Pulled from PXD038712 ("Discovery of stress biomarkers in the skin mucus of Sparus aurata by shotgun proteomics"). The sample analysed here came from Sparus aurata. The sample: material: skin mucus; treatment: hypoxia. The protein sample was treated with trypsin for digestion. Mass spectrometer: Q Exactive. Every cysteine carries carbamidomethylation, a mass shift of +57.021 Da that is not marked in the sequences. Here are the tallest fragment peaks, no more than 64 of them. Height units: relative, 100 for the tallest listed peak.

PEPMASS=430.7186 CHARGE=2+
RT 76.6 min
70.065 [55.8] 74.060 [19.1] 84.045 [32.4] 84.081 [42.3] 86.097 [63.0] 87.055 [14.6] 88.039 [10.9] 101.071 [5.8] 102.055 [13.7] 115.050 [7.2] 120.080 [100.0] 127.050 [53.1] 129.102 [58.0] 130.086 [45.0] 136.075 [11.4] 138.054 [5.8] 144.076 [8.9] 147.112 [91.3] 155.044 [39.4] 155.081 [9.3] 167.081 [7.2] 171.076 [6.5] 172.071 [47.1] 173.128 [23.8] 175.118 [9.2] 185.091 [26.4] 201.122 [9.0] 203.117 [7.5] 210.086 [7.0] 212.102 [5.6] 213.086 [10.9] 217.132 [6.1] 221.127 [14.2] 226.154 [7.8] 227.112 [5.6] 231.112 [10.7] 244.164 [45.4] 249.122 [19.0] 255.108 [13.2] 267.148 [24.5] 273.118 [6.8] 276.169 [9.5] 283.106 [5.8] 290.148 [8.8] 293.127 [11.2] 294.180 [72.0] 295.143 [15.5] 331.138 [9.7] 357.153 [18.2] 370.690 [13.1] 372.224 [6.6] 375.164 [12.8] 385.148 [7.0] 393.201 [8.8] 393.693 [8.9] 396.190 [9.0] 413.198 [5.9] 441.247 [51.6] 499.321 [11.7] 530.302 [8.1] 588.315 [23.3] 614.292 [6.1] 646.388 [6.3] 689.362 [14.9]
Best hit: GNTFFFK
Match confidence: very strong
Elemental formula: C43H57N9O10 | Error: -0.2 ppm | Share of listed intensity explained: 51% | Cleavages seen: 5 of 6 | Source protein: Hemopexin (hpxb, A0A671UCQ0) | Observed mass: 859.423 Da | Order not shown by the fragments: G1-N2
Fragment assignments: 120.080 imm. F; 147.112 y1; 294.180 y2; 129.102 y1-H2O; 441.247 y3; 172.071 b2; 130.086 y1-NH3; 84.081 imm. K-NH3; 155.044 b2-NH3; 588.315 y4; 74.060 imm. T; 689.362 y5; 87.055 imm. N; 255.108 b3-H2O; 276.169 y2-H2O; 396.190 TFF internal; 144.076 a2; 393.693 y6-NH3 2+; 393.201 y6-H2O 2+; 273.118 b3